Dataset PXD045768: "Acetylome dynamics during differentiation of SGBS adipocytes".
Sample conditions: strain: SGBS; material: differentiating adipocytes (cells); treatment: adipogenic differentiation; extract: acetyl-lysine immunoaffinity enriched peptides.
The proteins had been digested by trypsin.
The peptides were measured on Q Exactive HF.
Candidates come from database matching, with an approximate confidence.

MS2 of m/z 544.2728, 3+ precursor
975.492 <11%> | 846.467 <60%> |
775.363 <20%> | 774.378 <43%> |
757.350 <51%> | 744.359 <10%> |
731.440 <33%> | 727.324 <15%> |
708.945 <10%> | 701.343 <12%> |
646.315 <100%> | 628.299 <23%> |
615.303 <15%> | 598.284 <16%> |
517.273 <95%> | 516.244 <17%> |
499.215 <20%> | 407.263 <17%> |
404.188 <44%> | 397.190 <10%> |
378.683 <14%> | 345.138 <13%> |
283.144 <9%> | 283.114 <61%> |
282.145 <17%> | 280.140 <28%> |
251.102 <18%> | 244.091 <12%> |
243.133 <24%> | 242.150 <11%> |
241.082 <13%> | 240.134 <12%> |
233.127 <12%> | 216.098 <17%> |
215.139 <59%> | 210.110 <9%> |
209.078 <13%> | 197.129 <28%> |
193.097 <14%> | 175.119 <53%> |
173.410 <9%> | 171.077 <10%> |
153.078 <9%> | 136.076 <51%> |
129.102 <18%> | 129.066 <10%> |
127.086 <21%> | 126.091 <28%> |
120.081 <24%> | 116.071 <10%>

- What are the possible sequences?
  TNEK(+43.01)VELQELNDR
Assignment confidence: 90%

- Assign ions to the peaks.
  175.119 (y(1)) | 215.139 (internal EL-CO) | 216.098 (b(2)) | 242.150 (internal LQ) | 243.133 (internal EL) | 244.091 (internal NE) | 345.138 (b(3)) | 378.683 (y(6)-H2O²⁺) | 404.188 (y(3)) | 499.215 (b(4)-NH3) | 516.244 (b(4)) | 517.273 (y(4)) | 598.284 (b(5)-NH3) | 615.303 (b(5)) | 628.299 (y(5)-H2O) | 646.315 (y(5)) | 727.324 (b(6)-NH3) | 744.359 (b(6)) | 757.350 (y(6)-NH3) | 774.378 (y(6))

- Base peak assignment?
  Peak at m/z 646.315, assigned y(5): the last 5 residues (ELNDR), charge 1+.